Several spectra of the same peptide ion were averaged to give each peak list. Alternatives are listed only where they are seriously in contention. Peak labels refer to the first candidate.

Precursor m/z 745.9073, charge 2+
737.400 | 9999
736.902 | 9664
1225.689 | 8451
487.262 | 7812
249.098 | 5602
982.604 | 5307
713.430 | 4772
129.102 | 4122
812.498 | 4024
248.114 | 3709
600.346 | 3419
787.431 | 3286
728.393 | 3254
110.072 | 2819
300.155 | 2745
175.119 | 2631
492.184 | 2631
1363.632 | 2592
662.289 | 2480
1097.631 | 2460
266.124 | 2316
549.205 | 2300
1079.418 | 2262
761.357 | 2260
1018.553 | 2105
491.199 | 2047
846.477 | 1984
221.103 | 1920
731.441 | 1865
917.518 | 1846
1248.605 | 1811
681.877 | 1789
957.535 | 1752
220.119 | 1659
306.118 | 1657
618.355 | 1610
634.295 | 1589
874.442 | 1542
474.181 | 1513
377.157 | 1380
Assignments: y1 175.119, y4 487.262, y5 600.346, y6 713.430, y7 812.498, y9 982.604, y10 1097.631, y12 1225.689, y13++ 681.877, b2 266.124, b2-H2O 248.114, b2-NH3 249.098, b3-NH3 306.118, b4-NH3 377.157, b5-H2O 491.199, b5-NH3 492.184, b6-NH3 549.205, b7-NH3 662.289, b8-NH3 761.357, b9-NH3 874.442, parent-H2O++ 736.902, parent-NH3++ 737.400, H immonium 110.072
Best hit: QHGADGLVLLPNTR (prob. 99%)
Modifications: none | Matched intensity: 71% | Bond coverage: 9 of 13 | Protein's organism: Escherichia coli | Stretches of unproven order: G3-A4, G6-L7, P11-T13

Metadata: The sample analysed here came from Escherichia coli. Ion dissociation was performed by HCD.